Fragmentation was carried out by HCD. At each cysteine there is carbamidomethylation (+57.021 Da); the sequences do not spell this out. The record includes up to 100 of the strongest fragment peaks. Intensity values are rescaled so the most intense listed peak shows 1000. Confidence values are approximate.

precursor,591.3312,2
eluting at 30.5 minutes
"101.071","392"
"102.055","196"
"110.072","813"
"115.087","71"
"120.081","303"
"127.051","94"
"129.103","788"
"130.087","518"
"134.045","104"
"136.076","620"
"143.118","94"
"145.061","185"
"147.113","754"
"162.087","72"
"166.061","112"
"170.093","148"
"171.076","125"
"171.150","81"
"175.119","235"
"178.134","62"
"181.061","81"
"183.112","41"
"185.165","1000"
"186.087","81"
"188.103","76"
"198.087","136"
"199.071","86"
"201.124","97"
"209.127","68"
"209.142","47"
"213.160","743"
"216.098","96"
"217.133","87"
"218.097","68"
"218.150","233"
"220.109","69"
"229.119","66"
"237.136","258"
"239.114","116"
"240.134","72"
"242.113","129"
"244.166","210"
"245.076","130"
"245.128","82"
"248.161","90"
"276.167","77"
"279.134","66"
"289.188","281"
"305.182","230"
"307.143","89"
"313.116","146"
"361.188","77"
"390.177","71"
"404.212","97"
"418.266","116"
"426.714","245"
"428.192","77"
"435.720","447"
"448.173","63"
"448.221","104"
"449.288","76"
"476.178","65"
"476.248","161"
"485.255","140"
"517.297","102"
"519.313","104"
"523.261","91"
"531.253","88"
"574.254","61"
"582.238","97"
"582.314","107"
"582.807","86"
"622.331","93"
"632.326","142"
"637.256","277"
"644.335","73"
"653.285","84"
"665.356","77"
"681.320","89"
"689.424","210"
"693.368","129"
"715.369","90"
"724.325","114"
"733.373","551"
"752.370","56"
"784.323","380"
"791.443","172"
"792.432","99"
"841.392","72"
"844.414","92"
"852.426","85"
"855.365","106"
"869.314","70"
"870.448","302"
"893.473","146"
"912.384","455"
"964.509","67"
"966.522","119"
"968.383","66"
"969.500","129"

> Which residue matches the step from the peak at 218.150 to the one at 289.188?
Observed 71.038, residue mass 71.037, matched to alanine (A).

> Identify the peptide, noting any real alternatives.
LVVHTDIDAAK
ID confidence: high, 99%
Lower-ranked matches: none

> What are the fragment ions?
147.113: y(1); 218.150: y(2); 289.188: y(3); 404.212: y(4); 517.297: y(5); 632.326: y(6); 733.373: y(7); 435.720: y(8)^2; 969.500: y(9); 485.255: y(9)^2; 213.160: b(2); 449.288: b(4); 665.356: b(6); 893.473: b(8); 964.509: b(9); 129.103: y(1)-H2O; 130.087: y(1)-NH3; 201.124: y(2)-NH3; 715.369: y(7)-H2O; 852.426: y(8)-H2O; 426.714: y(8)-H2O^2; 476.248: y(9)-H2O^2; 185.165: a(2); 229.119: int DI; 237.136: int VH; 239.114: int HT; 110.072: imm H

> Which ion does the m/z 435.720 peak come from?
The ion y(8)^2 accounts for m/z 435.720: the last 8 residues (HTDIDAAK), charge 2+.

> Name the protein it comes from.
NADPH--cytochrome P450 reductase (POR, P16435), residues 247 to 257.

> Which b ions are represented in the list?
b2, b4, b6, b8 and b9.

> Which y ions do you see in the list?
y1, y2, y3, y4, y5, y6, y7, y8 and y9.